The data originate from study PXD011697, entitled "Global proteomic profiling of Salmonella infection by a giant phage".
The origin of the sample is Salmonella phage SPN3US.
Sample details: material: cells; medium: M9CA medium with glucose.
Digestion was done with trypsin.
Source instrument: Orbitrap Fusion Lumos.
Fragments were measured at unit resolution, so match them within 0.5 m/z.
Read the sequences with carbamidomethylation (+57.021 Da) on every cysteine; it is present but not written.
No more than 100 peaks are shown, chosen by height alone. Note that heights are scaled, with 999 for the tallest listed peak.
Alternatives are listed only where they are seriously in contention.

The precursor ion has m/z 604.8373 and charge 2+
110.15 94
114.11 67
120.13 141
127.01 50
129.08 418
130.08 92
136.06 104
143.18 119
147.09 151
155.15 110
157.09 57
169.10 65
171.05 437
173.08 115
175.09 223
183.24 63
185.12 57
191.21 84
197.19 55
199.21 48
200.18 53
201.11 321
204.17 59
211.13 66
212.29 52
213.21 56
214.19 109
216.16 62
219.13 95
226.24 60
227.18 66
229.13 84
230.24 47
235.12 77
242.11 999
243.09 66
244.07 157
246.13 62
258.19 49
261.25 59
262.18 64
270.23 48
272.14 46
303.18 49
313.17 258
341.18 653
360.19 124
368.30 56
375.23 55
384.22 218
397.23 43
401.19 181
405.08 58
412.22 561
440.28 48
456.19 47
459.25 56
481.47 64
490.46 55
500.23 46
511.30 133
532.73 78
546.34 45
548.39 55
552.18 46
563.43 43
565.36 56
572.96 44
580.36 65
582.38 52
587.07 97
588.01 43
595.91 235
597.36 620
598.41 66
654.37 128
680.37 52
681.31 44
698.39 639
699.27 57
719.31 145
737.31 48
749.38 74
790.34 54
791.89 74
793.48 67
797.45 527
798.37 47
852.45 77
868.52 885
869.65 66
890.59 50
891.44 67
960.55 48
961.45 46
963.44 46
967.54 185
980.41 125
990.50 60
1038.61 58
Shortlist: {"(+26.02)-SGAVAVTPVPER": "strong"}
Modified residues: an acetaldehyde adduct on the N-terminus
Precursor mass error: +3.3 ppm
Explained intensity: 57%
Cleavages seen: 10 of 11
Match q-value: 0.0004
Order taken from the database: P10-E11
Labelled peaks: b1 (114.11), a2 (143.18), y1-18 (157.09), b2 (171.05), y1 (175.09), a3 (214.19), b3 (242.11), a4 (313.17), b4 (341.18), a5 or y3-17 (384.22), y3 (401.19), b5 (412.22), y4 (500.23), b6 (511.30), y5-17 (580.36), parent-18^2 (595.91), y5 (597.36), y5 13C (598.41), y6-18 (680.37), y6 (698.39), y6 13C (699.27), y7 (797.45), y7 13C (798.37), y8 (868.52), y8 13C (869.65), y9 (967.54), y10 (1038.61)